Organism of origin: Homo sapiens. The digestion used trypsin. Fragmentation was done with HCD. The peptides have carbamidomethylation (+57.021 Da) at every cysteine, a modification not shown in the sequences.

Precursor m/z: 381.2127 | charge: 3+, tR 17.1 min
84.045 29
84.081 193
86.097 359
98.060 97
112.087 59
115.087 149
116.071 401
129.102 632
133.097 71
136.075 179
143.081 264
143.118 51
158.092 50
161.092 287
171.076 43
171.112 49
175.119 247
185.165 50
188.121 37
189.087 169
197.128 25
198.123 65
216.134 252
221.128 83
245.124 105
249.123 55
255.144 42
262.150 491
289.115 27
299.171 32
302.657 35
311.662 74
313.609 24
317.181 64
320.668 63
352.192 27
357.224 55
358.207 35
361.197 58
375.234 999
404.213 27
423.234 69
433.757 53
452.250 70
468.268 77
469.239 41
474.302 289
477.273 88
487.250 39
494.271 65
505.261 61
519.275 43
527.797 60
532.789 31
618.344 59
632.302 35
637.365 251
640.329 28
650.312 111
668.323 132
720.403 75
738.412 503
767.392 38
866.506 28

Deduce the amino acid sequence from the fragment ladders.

Precursor m/z 381.2127, charge 3+, neutral mass 1140.616 Da.

y series from the C-terminal end, starting value H2O + H+ (19.018):
y1 175.119: +156.101 = R
y2 262.150: +87.031 = S
y3 375.234: +113.084 = L/I
y4 474.302: +99.068 = V
y5 637.365: +163.063 = Y
y6 738.412: +101.047 = T
y7 866.506: +128.094 = K
The last y ion falls 275.12 short of MH+, which corresponds to a gap consistent with F + Q, or K + M(+15.99)

b series, read from the N-terminus, starting from a proton (1.007):
b2 189.087: +188.080 = a gap consistent with G + M, or S + T
b4 404.213: +215.126 = a gap consistent with K + S
b5 505.261: +101.048 = T
b6 668.323: +163.062 = Y
b7 767.392: +99.069 = V
From the last b ion up to MH+ less water: 356.22 = a stretch of undetermined residues

b 189.087 plus y 866.506 differs from the neutral mass plus two protons by 87.04 = S

Together the steps give {188.080}SKTYVLSR, with each open stretch written as its mass. Each L may be isoleucine.

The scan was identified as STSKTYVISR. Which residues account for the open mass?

ST accounts for the 188.080 gap (calc. 188.080).
Total: 1140.614 Da calculated, 1140.616 Da from the precursor.

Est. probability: 0.99
Interpreted peaks: 175.119 -> y1 | 262.150 -> y2 | 375.234 -> y3 | 188.121 -> y3(2+) | 474.302 -> y4 | 637.365 -> y5 | 738.412 -> y6 | 866.506 -> y7 | 433.757 -> y7(2+) | 477.273 -> y8(2+) | 527.797 -> y9(2+) | 189.087 -> b2 | 404.213 -> b4 | 505.261 -> b5 | 668.323 -> b6 | 767.392 -> b7 | 158.092 -> y1-NH3 | 245.124 -> y2-NH3 | 357.224 -> y3-H2O | 358.207 -> y3-NH3 | 720.403 -> y6-H2O | 361.197 -> y6-NH3(2+) | 468.268 -> y8-H2O(2+) | 171.076 -> b2-H2O | 487.250 -> b5-H2O | 650.312 -> b6-H2O | 161.092 -> a2 | 640.329 -> a6 | 198.123 -> int. SK-H2O | 216.134 -> int. SK | 299.171 -> int. TSK-H2O | 317.181 -> int. TSK | 84.081 -> K-NH3 immonium | 86.097 -> L/I immonium | 112.087 -> R-NH3 immonium | 136.075 -> Y immonium